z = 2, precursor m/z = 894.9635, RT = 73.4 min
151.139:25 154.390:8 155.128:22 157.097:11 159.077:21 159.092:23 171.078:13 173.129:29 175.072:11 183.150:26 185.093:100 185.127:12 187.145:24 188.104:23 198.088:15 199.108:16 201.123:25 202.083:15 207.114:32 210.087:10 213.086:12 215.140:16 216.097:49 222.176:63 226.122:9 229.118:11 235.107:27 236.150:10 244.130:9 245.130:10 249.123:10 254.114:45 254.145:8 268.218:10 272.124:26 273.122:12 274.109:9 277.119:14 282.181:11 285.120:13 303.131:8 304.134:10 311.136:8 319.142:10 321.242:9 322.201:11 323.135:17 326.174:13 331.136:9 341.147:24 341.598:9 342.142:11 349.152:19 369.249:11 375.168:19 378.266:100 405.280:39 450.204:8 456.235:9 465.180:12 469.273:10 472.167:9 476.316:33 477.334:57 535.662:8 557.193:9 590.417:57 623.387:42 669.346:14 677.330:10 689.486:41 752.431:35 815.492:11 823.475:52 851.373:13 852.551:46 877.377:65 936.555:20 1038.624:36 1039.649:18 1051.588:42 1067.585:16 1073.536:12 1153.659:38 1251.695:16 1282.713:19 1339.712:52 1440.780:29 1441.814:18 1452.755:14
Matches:
1. FSNTGEDWYVLVGVAK[Label:2H(4)] - 0.99
Chemical formula: C83H117[2H]4N19O25
Theoretical neutral mass: 1787.9032 Da
Precursor error: +5.2 ppm
Matched intensity: 37%
Cleavages seen: 14 of 15
From protein: Splicing factor 3B subunit 3 (SF3B3, Q15393)
Location: 896-911
Species: Homo sapiens
Precursor neutral mass: 1787.912 Da
Residues the ladder does not order: F1-S2
Fragment assignments: 378.266 (y4) | 222.176 (y2) | 590.417 (y6) | 477.334 (y5) | 1339.712 (y12) | 852.551 (y8) | 689.486 (y7) | 1153.659 (y10) | 1038.624 (y9) | 207.114 (a2) | 1440.780 (y13) | 235.107 (b2) | 151.139 (y1) | 159.092 (W immonium) | 349.152 (b3) | 1282.713 (y11) | 285.120 (internal-SNT-H2O) | 465.180 (internal-DWY) | 273.122 (internal-NTG) | 369.249 (internal-VLVG) | 321.242 (y3) | 331.136 (b3-H2O) | 303.131 (internal-SNT) | 450.204 (b4)

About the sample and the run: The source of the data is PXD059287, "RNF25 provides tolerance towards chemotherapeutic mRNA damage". The sample was obtained from Homo sapiens. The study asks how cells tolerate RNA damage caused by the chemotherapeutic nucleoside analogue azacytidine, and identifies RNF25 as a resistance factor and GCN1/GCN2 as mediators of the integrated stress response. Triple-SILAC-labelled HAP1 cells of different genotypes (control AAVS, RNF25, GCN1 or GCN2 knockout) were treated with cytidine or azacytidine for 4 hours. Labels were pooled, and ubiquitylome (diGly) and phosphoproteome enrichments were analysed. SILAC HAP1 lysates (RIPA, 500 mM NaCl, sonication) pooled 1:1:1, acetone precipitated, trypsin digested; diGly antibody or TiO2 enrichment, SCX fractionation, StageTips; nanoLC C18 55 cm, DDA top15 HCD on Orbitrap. Conditions of this sample: strain: HAP1; material: cells; dose: 5 µM; time: 4 hours; extract: diGly (ubiquitin remnant) peptide enrichment. The digesting enzyme was trypsin. The mass spectrometer used was Q Exactive Plus, with HCD as the fragmentation method.